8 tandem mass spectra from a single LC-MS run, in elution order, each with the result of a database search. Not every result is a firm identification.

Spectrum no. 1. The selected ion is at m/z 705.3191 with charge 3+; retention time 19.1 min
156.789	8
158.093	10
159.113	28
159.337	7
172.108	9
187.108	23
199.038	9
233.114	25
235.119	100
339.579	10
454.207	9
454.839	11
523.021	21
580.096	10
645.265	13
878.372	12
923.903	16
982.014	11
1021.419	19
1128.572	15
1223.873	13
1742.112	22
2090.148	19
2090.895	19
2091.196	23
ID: unassigned

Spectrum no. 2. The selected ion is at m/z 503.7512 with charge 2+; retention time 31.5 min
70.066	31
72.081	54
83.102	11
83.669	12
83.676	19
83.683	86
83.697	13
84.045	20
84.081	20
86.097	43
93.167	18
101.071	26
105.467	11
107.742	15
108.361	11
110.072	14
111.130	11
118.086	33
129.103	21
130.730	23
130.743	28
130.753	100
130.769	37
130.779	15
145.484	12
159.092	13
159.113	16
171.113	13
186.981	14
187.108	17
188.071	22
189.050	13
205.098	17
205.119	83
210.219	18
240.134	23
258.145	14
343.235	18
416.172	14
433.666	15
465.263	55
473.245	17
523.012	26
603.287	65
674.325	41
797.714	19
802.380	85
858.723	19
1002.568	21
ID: no reliable match

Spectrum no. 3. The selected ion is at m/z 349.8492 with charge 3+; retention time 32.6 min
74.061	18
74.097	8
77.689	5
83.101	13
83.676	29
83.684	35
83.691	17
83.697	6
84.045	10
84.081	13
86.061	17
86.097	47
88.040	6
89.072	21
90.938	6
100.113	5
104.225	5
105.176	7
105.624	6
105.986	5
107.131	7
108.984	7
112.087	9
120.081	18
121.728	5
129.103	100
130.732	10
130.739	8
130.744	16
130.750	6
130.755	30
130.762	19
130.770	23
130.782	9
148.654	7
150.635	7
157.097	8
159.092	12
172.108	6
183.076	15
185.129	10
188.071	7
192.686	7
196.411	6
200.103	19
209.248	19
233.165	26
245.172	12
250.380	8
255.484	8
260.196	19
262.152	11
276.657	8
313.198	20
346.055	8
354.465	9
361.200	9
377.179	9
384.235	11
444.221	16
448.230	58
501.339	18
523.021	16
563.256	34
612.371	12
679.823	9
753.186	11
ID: GVRATDSRW - 98%
Bonds covered: 6 of 8
Protein match: F-box only protein 46 (FBXO46, Q6PJ61)
Fragment assignments:
74.06,Imm-T
88.04,Imm-D
112.09,Imm-R-NH3
129.10,a2+
157.10,b2+
159.09,Imm-W
313.20,b3+
361.20,y2+
384.24,b4+
444.22,internal-RATD
448.23,y3+
563.26,y4+

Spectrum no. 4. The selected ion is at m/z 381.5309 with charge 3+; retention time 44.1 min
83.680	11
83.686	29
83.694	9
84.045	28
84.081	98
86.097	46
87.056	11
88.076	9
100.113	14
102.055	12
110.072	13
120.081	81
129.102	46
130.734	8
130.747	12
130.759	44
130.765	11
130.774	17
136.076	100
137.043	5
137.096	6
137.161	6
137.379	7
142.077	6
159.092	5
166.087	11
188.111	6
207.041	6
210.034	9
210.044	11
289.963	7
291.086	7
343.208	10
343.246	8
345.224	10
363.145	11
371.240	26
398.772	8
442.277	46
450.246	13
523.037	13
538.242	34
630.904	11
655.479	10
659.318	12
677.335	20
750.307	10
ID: no reliable match

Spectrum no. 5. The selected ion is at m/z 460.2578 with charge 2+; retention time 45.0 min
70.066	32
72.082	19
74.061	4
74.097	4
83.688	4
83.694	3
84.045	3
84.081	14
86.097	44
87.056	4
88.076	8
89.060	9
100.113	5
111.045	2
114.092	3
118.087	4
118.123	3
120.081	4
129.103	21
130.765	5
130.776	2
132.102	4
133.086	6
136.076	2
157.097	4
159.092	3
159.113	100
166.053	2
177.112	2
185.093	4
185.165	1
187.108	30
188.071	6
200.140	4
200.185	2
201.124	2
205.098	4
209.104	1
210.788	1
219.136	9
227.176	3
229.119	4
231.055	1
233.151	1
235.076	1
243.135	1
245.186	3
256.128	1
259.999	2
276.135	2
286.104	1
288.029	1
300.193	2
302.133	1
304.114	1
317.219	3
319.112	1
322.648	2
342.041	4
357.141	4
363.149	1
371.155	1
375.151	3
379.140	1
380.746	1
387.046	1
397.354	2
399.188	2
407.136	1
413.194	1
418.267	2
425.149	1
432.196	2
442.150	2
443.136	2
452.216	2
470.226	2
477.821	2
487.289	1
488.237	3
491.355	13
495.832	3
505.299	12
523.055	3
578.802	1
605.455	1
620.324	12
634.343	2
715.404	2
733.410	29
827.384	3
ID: SVLDSTLKG - 50%; else SVLDSTAKV - 35%
Different peptides fit this precursor.
Fragment assignments for the leading candidate:
72.08,Imm-V
74.06,Imm-T
84.08,Imm-K-NH3
86.10,Imm-L/I
159.11,a2+
187.11,b2+
201.12,y4-NH3++
229.12,internal-LD
286.10,internal-DST-H2O
300.19,b3+
304.11,internal-DST
317.22,y3+
418.27,y4+
487.29,y5-H2O+
505.30,y5+
620.32,y6+
715.40,y7-H2O+
733.41,y7+

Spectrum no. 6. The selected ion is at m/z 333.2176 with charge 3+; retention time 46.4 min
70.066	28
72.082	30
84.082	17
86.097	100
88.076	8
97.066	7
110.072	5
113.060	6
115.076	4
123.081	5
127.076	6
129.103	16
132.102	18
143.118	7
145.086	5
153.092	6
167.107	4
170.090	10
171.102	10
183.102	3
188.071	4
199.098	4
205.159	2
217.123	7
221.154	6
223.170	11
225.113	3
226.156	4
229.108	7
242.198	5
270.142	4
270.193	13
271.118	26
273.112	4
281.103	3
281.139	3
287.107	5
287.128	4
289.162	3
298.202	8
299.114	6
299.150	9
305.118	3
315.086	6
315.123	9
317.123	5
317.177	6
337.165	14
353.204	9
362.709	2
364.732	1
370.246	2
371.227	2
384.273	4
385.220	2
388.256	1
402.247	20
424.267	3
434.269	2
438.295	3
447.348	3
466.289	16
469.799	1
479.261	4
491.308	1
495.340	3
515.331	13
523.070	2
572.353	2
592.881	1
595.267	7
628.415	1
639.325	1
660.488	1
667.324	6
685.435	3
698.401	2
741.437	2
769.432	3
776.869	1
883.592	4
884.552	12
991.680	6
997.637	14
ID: IRRGIRGGL - 95%
Bonds covered: 6 of 8
Protein match: Chloride channel protein ClC-Kb (CLCNKB, P51801)
Fragment assignments:
86.10,Imm-L/I
132.10,y1+
242.20,a2+
270.19,b2+
364.73,y7++
385.22,y4-NH3+
402.25,y4+
434.27,y8-NH3++
466.29,b4-NH3+
515.33,y5+
572.35,y6+
884.55,y8+
997.64,prec+

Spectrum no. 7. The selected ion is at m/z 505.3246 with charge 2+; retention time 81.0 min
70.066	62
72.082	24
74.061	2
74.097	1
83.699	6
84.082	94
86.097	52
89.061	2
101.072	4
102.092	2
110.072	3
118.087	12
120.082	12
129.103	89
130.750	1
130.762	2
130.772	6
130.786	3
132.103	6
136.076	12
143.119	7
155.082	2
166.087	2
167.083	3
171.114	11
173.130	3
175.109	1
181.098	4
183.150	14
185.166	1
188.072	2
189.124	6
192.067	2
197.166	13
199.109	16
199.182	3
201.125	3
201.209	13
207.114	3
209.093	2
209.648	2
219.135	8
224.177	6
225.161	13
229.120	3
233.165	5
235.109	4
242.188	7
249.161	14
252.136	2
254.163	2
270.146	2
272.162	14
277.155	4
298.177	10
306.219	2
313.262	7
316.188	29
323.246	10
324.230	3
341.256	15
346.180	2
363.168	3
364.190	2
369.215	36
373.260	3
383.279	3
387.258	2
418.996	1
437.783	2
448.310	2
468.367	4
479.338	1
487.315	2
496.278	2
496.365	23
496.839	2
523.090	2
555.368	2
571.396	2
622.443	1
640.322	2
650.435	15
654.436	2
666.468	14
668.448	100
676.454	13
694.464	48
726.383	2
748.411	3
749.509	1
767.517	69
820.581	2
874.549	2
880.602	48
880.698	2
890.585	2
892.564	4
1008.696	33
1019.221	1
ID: RLLLPTPTV - 90%
Bonds covered: 5 of 8
Protein match: Cell division cycle and apoptosis regulator protein 1 (CCAR1, Q8IX12)
Fragment assignments:
70.07,Imm-P
72.08,Imm-V
74.06,Imm-T
86.10,Imm-L/I
118.09,y1+
201.13,y2-H2O+
219.14,y2+
298.18,y3-H2O+
316.19,y3+
324.23,internal-LLP
383.28,b3+
387.26,b7-H2O++
437.78,b8-H2O++
468.37,a4+
479.34,b4-NH3+
496.28,y5-H2O+
496.37,b4+
666.47,a6+
676.45,b6-H2O+
694.46,b6+
874.55,b8-H2O+
892.56,b8+

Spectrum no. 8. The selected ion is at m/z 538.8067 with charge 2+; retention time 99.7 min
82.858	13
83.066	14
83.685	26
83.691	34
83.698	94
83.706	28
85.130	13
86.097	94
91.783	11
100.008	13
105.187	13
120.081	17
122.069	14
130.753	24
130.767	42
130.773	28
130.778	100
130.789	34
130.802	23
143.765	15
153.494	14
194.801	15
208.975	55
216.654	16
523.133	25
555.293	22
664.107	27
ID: unassigned

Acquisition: Species of origin: Homo sapiens. Experimental condition: material: leukemic blasts; clinical group: acute myeloid leukemia; extract: MHC class I peptides. Proteolytic digestion was not part of the sample preparation. Spectrometer: Q Exactive HF.